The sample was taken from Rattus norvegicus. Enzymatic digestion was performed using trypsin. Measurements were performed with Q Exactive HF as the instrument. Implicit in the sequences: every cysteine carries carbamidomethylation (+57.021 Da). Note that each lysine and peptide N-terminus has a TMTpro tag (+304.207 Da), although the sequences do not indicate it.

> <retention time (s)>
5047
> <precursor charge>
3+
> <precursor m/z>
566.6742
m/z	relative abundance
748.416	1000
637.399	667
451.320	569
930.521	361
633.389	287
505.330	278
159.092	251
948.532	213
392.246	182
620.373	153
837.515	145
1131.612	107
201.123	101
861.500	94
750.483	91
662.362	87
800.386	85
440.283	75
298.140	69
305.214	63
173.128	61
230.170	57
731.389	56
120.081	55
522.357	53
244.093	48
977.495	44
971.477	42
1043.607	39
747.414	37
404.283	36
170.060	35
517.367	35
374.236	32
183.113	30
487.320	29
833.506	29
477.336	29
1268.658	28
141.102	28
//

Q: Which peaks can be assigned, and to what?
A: 159.092 imm(W); 173.128 IS-CO internal; 183.113 IS-H2O internal; 201.123 IS internal; 244.093 QD internal; 305.214 tag ion; 392.246 b(1); 451.320 y(1); 477.336 a(2); 487.320 b(2)-H2O; 505.330 b(2); 620.373 y(2)-NH3; 633.389 b(3); 637.399 y(2); 731.389 b(4)-NH3; 748.416 b(4); 750.483 y(3); 833.506 a(5); 837.515 y(4); 861.500 b(5); 930.521 b(6)-H2O; 948.532 b(6); 1043.607 b(7)-H2O

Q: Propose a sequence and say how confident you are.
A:
#1 SLQDISLWK | confident, 99%

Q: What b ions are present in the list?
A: b1, b2, b3, b4, b5 and b6.

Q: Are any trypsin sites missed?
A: No.

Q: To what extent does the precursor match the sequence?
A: Calculated m/z: 566.6742; error: -0.1 ppm.